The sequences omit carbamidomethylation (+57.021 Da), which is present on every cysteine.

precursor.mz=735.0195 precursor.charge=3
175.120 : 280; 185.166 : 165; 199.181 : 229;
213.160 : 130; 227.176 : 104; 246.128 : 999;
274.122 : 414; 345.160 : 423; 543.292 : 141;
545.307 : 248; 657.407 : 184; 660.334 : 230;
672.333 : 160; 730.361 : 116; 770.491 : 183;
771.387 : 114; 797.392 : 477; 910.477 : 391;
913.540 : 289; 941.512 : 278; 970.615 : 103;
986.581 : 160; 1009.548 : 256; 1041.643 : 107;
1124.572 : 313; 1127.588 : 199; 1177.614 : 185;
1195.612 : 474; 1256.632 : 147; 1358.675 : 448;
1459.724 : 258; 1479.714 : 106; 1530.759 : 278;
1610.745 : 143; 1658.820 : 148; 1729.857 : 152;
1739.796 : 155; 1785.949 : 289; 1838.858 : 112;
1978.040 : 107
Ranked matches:
#1 CLAEAGAATYADVLHDAALDR - 99%
Molecular formula: C93H147N27O33S
Calculated monoisotopic mass: 2202.0375 Da
Error: -0.4 ppm
Matched intensity: 64%
Cleavages seen: 15 of 20
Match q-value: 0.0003
From protein: DSBA-like thioredoxin domain protein (SRIMR7_29765, A0ABY3Z9Y3)
Taxon: Streptomyces rimosus
Measured neutral mass: 2202.037 Da
Order not fixed by the main ion series: C1-L2, G6-A7, A17-D20
Annotated peaks:
* 175.120 = y1
* 545.307 = y5
* 660.334 = y6
* 797.392 = y7
* 910.477 = y8
* 1009.548 = y9
* 1124.572 = y10
* 1195.612 = y11
* 1358.675 = y12
* 1459.724 = y13
* 730.361 = y13(2+)
* 1530.759 = y14
* 1658.820 = y16
* 1729.857 = y17
* 274.122 = b2
* 345.160 = b3
* 246.128 = a2
* 185.166 = internal VL-28
* 213.160 = internal VL

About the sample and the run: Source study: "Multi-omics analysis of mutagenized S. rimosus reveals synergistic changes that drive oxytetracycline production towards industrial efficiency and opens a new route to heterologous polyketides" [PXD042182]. Biological source: Streptomyces rimosus subsp. rimosus. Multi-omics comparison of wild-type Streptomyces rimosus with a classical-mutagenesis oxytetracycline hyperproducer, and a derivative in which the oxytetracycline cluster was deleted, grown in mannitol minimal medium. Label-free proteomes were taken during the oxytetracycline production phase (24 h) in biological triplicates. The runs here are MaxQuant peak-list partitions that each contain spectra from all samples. Experimental condition: material: cells. Digestion of the proteins employed trypsin. For these measurements the instrument was Q Exactive HF. Processing: isotope clusters collapsed and converted to charge 1; other peaks left as measured.